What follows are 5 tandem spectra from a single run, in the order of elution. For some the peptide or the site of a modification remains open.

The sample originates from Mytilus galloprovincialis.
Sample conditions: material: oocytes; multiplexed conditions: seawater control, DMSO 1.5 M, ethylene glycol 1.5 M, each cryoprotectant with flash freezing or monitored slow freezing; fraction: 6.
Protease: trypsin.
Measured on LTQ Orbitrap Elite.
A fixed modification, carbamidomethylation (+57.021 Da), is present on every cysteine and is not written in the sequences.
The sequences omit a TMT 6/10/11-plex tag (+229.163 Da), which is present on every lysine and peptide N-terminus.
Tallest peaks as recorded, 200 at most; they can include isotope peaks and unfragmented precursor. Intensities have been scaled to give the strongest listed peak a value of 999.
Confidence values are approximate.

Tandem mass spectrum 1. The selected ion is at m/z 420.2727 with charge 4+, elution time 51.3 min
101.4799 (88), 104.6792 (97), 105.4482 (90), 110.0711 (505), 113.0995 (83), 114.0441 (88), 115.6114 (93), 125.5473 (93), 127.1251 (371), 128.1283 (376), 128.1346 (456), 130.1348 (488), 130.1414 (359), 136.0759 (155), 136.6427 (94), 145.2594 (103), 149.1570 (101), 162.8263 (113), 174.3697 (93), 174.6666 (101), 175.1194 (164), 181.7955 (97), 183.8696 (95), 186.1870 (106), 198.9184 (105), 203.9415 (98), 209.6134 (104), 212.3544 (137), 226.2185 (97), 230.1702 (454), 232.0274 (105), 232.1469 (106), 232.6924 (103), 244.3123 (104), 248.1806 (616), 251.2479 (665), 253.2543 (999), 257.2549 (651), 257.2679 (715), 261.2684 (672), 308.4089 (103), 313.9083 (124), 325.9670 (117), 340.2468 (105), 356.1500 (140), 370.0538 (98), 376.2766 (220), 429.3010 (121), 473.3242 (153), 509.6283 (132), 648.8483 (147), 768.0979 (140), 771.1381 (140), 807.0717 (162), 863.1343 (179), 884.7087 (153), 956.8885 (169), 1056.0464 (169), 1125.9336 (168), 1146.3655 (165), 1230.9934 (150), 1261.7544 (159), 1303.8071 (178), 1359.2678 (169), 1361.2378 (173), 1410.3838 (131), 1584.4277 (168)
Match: no reliable match

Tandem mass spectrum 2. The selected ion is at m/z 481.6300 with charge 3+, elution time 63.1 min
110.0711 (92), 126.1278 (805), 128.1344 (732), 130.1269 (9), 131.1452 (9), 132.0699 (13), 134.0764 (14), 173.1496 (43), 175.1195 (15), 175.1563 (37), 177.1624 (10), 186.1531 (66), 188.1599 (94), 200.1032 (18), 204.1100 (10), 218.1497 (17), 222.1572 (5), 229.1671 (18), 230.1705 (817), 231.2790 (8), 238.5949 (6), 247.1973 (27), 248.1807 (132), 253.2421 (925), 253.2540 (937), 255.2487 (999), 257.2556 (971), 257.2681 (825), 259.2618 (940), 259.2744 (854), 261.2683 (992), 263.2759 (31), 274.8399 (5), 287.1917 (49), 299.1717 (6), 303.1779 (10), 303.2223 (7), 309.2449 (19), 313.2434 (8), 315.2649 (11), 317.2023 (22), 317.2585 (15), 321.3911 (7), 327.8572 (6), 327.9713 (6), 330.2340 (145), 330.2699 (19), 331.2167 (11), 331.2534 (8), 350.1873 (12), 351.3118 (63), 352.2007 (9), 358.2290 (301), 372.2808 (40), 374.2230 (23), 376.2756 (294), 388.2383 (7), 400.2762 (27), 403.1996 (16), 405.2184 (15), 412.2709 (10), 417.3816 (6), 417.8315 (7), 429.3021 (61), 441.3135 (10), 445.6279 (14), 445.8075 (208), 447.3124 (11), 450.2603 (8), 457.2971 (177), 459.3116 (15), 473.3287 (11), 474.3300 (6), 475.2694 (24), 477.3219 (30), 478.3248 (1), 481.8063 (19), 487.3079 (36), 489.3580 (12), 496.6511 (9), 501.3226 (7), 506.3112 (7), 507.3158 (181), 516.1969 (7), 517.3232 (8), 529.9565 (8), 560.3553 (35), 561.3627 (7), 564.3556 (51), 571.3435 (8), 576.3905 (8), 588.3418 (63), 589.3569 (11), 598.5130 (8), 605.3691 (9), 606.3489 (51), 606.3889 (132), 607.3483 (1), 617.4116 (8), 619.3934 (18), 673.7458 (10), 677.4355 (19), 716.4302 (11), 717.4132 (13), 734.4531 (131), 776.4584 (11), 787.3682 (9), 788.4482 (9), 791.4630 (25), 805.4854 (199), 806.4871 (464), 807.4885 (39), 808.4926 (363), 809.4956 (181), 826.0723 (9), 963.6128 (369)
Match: no reliable match

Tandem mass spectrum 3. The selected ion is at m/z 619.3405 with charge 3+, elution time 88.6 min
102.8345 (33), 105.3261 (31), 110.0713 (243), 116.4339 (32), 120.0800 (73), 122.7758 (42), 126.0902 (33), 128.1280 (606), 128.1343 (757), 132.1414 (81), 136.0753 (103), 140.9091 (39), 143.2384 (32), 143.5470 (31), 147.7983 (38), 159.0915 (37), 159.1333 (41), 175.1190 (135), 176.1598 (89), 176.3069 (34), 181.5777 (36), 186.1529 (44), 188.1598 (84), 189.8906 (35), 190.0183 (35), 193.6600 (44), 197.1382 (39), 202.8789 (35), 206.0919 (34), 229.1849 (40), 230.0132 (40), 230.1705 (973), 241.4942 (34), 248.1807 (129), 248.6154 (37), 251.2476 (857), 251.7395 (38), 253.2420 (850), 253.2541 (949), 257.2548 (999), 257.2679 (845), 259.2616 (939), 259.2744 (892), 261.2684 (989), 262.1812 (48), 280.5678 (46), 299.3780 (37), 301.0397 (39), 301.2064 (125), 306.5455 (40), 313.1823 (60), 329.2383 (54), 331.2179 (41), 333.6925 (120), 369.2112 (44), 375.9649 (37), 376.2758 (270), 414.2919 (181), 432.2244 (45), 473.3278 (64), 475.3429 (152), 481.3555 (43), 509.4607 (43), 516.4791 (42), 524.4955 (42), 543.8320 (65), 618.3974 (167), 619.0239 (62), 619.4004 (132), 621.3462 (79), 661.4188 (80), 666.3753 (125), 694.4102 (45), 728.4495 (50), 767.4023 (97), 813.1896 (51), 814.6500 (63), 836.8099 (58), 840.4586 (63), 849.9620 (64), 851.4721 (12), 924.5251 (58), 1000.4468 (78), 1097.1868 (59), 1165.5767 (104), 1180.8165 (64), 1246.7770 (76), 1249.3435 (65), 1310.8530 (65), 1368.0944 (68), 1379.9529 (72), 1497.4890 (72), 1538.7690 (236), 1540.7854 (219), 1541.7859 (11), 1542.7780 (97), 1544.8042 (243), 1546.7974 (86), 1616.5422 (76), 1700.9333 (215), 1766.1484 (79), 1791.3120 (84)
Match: AIHDAQSENWVK
P(correct): 80%
Other contenders: n/a
Peak identities: 110.0713: imm H, 128.1280: reporter, 128.1343: reporter, 159.0915: imm W, 230.1705: cleaved tag, 301.2064: b1, 331.2179: y3^2, 333.6925: b4^2, 369.2112: b5^2, 376.2758: y1, 414.2919: b2, 475.3429: y2, 661.4188: y3, 666.3753: b4, 1538.7690: y11-17

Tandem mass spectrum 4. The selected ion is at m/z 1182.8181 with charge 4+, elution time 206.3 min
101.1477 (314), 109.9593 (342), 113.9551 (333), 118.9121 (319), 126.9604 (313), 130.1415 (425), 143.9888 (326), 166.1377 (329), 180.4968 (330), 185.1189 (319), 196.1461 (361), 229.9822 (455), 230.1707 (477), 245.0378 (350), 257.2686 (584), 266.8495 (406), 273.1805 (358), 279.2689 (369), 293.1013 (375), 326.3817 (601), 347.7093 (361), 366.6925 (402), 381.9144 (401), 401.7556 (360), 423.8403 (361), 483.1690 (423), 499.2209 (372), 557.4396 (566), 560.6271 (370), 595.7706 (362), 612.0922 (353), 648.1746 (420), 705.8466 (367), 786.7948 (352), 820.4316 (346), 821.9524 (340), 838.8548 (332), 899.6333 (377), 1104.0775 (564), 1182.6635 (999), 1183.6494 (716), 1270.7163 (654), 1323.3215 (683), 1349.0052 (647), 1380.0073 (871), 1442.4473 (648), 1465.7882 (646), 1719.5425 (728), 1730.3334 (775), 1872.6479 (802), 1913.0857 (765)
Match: no reliable match

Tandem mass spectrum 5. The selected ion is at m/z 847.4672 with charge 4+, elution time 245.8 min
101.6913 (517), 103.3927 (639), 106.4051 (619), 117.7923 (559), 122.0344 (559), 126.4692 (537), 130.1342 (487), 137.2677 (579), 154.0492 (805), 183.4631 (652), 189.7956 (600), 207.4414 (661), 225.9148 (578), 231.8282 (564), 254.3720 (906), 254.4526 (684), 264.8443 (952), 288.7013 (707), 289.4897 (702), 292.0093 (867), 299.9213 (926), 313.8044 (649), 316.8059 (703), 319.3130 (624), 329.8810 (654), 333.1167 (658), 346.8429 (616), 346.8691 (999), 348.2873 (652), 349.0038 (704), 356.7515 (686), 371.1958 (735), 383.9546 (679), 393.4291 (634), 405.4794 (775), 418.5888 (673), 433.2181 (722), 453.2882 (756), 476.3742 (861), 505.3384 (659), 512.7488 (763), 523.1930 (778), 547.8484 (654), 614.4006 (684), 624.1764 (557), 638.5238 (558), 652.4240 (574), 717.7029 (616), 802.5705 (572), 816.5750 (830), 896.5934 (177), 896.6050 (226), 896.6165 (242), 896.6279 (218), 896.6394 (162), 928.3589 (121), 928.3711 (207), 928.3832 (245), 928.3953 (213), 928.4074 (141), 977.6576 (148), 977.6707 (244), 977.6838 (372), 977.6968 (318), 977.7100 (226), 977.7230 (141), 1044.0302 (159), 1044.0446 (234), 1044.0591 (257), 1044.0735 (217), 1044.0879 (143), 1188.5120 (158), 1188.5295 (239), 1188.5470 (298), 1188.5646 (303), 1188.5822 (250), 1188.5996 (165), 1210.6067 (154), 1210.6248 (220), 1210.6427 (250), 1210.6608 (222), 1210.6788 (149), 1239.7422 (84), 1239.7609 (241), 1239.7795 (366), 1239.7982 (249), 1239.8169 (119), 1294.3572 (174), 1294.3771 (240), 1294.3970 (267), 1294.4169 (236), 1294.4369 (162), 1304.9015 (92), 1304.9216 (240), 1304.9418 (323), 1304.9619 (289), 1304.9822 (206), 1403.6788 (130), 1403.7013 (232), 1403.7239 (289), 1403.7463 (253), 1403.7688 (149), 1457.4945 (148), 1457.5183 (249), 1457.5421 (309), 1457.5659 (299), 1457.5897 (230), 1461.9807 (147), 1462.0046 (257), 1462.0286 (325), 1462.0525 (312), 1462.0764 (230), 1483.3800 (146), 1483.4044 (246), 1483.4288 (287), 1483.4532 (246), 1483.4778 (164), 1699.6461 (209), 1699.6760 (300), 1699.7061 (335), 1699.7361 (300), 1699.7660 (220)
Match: no peptide assigned